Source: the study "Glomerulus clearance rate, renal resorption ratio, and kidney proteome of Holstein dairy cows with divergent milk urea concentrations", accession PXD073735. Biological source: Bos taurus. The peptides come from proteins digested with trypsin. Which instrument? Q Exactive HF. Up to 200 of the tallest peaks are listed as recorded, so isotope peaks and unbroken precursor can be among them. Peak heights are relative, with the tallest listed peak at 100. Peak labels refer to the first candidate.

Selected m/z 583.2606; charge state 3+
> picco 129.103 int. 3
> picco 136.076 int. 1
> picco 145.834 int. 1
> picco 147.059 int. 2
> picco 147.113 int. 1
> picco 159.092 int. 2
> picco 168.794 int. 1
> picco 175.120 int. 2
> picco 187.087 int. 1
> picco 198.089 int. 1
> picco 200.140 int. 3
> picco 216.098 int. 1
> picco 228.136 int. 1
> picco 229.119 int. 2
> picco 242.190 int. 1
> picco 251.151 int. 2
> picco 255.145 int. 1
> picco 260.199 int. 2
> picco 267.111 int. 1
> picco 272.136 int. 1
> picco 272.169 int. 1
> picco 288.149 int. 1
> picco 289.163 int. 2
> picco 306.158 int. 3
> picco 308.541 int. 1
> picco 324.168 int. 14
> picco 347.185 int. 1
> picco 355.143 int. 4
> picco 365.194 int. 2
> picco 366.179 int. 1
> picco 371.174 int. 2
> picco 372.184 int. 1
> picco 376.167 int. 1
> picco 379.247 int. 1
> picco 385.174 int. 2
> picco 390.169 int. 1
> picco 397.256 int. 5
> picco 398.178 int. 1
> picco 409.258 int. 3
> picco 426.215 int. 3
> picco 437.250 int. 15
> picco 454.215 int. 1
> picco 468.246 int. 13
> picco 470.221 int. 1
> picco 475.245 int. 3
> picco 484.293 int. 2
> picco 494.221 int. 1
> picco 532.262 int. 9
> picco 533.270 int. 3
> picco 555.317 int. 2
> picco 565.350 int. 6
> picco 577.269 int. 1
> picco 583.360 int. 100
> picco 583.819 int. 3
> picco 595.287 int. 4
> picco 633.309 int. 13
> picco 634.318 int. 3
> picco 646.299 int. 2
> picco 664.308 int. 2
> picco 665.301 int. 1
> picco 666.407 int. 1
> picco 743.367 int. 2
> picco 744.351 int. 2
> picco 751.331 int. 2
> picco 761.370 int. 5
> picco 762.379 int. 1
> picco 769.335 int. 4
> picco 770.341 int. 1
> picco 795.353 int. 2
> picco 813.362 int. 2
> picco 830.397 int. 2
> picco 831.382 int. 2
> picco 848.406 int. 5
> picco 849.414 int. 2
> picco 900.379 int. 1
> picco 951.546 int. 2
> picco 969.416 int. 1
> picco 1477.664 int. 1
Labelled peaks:
m/z 175.120: y1
m/z 289.163: y2
m/z 475.245: y3
m/z 532.262: y4
m/z 633.309: y5
m/z 761.370: y6
m/z 848.406: y7
m/z 228.136: b2
m/z 365.194: b3
m/z 595.287: b5
m/z 769.335: b6
m/z 385.174: b6++
m/z 900.379: b7
m/z 272.136: y2-NH3
m/z 743.367: y6-H2O
m/z 744.351: y6-NH3
m/z 372.184: y6-H2O++
m/z 830.397: y7-H2O
m/z 831.382: y7-NH3
m/z 347.185: b3-H2O
m/z 577.269: b5-H2O
m/z 751.331: b6-H2O
m/z 376.167: b6-H2O++
m/z 200.140: a2
m/z 159.092: Imm-W
m/z 533.270: y4 iso1
m/z 634.318: y5 iso1
m/z 762.379: y6 iso1
m/z 770.341: b6 iso1
m/z 849.414: y7 iso1
Candidates:
* NIHETC(pam)MSQTGWNR: 0.99
Formula: C71H110N24O24S2; Monoisotopic mass: 1746.7566 Da; Backbone bonds with an ion: 11 of 13; Neutral mass: 1746.760 Da